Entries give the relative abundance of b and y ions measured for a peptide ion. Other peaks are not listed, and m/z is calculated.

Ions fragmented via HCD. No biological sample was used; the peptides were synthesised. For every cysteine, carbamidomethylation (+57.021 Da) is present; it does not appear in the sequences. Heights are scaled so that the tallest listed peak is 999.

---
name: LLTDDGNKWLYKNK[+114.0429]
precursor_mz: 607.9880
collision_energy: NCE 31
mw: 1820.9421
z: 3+
masses: [227.175,261.156,328.223,375.199,503.294,547.311,578.803,604.333,632.844,666.357,690.357,747.870,779.441,798.394,854.936,857.436,965.520,1043.516]
heights: [270,170,30,210,180,20,20,20,140,290,180,170,180,999,300,20,150,30]
ion: ["b2","y1","b3","y2","y3","y7++","b10++","y8++","y9++","y4","y10++","y11++","y5","y12++","y13++","b8","y6","b9"]

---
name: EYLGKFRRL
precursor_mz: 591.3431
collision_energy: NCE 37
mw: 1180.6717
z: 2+
masses: [132.102,288.203,293.113,388.748,445.290,525.796,526.822,776.489,889.573,894.483]
heights: [263,342,920,657,315,920,999,315,315,184]
ion: ["y1","y2","b2","y6++","y7++","b8++","y8++","y6","y7","b7"]

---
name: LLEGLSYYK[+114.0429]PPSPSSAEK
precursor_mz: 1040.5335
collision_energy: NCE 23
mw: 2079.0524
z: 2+
masses: [413.239,526.324,613.356,618.309,776.419,777.875,802.394,862.928,899.447,927.449,939.482,983.991,1141.585,1181.620,1304.648,1467.711,1554.743]
heights: [30,40,30,70,30,30,40,70,999,60,100,30,150,589,150,60,90]
ion: ["b4","b5","b6","y6","b7","y13++","y8","y15++","y9","y16++","b8","y17++","y10","b9","y11","y12","y13"]

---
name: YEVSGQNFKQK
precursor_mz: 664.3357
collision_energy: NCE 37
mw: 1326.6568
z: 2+
masses: [147.113,275.171,293.113,392.182,403.266,425.233,468.749,479.214,518.283,550.335,664.378,792.436,849.458,936.490,1035.558,1164.601]
heights: [82,103,999,41,165,41,103,10,72,124,103,21,165,360,216,41]
ion: ["y1","y2","b2","b3","y3","y7++","y8++","b4","y9++","y4","y5","y6","y7","y8","y9","y10"]

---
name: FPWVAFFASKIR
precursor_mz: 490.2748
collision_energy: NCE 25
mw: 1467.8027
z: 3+
masses: [175.119,245.128,252.169,287.687,288.203,361.221,416.298,431.208,434.756,470.274,503.330,519.808,574.367,601.313,612.848,661.374,721.436,748.382,868.504,895.450,939.541,1038.609]
heights: [54,216,27,81,27,81,27,54,81,459,243,540,297,135,999,594,135,162,81,54,216,81]
ion: ["y1","b2","y4++","y5++","y2","y6++","y3","b3","y7++","y8++","y4","y9++","y5","b5","y10++","y11++","y6","b6","y7","b7","y8","y9"]

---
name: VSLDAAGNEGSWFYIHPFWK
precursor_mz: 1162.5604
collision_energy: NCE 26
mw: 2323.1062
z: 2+
masses: [333.192,480.261,486.256,557.293,577.313,614.314,714.372,728.357,827.456,857.400,919.936,955.455,990.520,1012.968,1069.510,1113.026,1137.588,1323.667,1467.721,1747.807,1767.828]
heights: [50,50,50,100,999,50,549,50,150,200,50,150,350,150,100,50,200,150,300,150,150]
ion: ["y2","y3","b5","b6","y4","b7","y5","b8","y6","b9","y15++","y16++","y7","y17++","y18++","y19++","y8","y9","y11","b16","y14"]

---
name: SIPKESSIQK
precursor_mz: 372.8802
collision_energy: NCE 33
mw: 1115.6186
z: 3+
masses: [147.113,201.123,275.171,388.255,410.232,458.759,475.287,562.320,642.346,691.362,819.457]
heights: [769,450,420,100,260,420,160,470,210,999,639]
ion: ["y1","b2","y2","y3","y7++","y8++","y4","y5","b6","y6","y7"]

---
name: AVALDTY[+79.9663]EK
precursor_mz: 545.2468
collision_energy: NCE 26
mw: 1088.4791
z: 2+
masses: [171.113,242.150,276.155,355.234,424.676,460.194,470.261,509.728,519.185,620.233,735.260,848.344,919.381,1018.449]
heights: [509,330,10,30,30,80,10,30,50,170,559,370,999,10]
ion: ["b2","b3","y2","b4","y6++","y7++","b5","y8++","y3","y4","y5","y6","y7","y8"]

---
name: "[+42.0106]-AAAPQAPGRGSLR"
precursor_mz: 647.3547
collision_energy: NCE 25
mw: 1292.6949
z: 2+
masses: [175.119,185.092,256.129,371.720,407.238,432.257,481.241,519.794,552.278,555.312,590.831,742.432,813.469,862.453,1038.580,1119.591]
heights: [719,759,410,190,180,120,70,999,70,230,90,100,90,60,210,300]
ion: ["y1","b2","b3","y7++","y8++","y4","b5","y10++","b6","y11++","y12++","y7","y8","b9","y10","b12"]

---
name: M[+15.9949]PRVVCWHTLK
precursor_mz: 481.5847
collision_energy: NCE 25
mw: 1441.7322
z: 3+
masses: [147.113,249.655,250.636,260.197,300.170,342.695,361.245,380.186,401.197,422.710,472.245,498.303,500.265,541.755,592.279,599.333,599.829,648.356,648.821,684.383,759.364,844.413,945.443]
heights: [999,158,158,158,263,105,473,421,53,315,263,683,579,421,894,683,105,946,315,789,473,579,210]
ion: ["y1","y4++","b4++","y2","b5++","y5++","y3","b6++","b3","y6++","y7++","y4","b4","b8++","b9++","b5","y9++","y10++","b10++","y5","b6","y6","b7"]

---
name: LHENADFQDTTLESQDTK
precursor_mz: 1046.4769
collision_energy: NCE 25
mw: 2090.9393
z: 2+
masses: [248.160,251.150,380.193,578.278,680.300,707.321,989.935,1070.454,1412.654,1514.676,1527.681,1841.804]
heights: [666,999,333,666,666,333,666,333,333,666,333,333]
ion: ["y2","b2","b3","y5","b6","y6","y17++","b9","y12","b13","y13","y16"]

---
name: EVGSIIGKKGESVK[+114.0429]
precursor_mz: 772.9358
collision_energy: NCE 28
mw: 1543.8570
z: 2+
masses: [229.118,261.156,286.140,360.224,373.172,447.256,486.256,530.311,586.854,599.340,630.370,633.320,642.862,658.880,708.414,761.415,889.510,912.551,946.532,1059.616,1098.615,1172.700,1185.647,1259.732,1284.716,1316.753]
heights: [80,999,50,160,140,140,140,50,70,70,150,120,70,579,200,290,140,100,899,729,120,170,100,50,420,230]
ion: ["b2","y1","b3","y2","b4","y3","b5","y9++","y10++","b6","y11++","y5","b13++","y12++","y13++","y6","y7","b9","y8","y9","b11","y10","b12","y11","b13","y12"]

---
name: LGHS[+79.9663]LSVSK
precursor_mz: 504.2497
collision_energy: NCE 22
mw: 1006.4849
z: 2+
masses: [147.113,171.113,234.145,308.172,333.213,419.197,420.245,447.708,475.170,533.329,588.254,675.286,700.328,774.355,837.387,861.387,894.408]
heights: [100,20,190,130,50,999,90,400,20,70,30,30,140,100,20,60,40]
ion: ["y1","b2","y2","b3","y3","y7++","y4","y8++","b4","y5","b5","b6","y6","b7","y7","b8","y8"]